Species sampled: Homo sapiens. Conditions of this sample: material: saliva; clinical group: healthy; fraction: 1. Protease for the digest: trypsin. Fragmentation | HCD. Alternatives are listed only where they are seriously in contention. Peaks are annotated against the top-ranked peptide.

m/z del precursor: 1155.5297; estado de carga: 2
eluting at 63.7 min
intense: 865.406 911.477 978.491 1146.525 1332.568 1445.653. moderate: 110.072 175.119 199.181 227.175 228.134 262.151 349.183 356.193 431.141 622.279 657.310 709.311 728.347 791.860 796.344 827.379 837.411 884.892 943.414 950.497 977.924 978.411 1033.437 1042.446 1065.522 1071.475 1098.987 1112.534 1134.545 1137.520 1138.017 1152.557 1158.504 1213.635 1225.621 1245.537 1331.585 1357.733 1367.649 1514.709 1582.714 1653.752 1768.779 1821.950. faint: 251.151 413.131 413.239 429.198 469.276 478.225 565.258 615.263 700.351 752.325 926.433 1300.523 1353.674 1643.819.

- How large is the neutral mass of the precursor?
  2309.045 Da. Working: subtract the proton mass 1.00728 from the m/z, then multiply by 2.

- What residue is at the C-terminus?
  R (arginine).

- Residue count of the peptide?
  22 residues long.

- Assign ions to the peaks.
  y1+ +R	175.119
y2+ +S	262.151
y3+ +S	349.183
y4+ +Q[Deamidated]	478.225
y5+ +S	565.258
y6+ +G	622.279
y7+ +S	709.311
y8+ +S	796.344
y9+ +F	943.414
y10+ +Q	1071.475
y11+ +S	1158.504
y12+ +S	1245.537
y13+ +S	1332.568
y14+ +L	1445.653
y15+ +H	1582.714
y15++	791.860
y16+ +A	1653.752
y16++	827.379
y17+ +D	1768.779
y17++	884.892
y19++ +GE	977.924
y20++ +E	1042.446
y21++ +L	1098.987
b2+ +LL	227.175
b4+ +EG	413.239
b6+ +ED	657.310
b7+ +A	728.347
b8+ +H	865.406
b9+ +L	978.491
b10+ +S	1065.522
b11+ +S	1152.557
b13+ +SQ	1367.649
b14+ +F	1514.709
y20-H2O++	1033.437
b11-H2O+	1134.545
a2+	199.181
a7+	700.351
a8+	837.411
a9+	950.497
precursor-H2O++	1146.525
internal HL	251.151
internal LEGE	429.198
internal EGED	431.141
immonium H	110.072

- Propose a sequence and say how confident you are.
  LLEGEDAHLSSSQFSSGSQ[Deamidated]SSR - 99%

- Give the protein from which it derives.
  Keratin, type I cytoskeletal 14 (KRT14, P02533), residues 418 to 439.

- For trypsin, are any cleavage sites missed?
  None.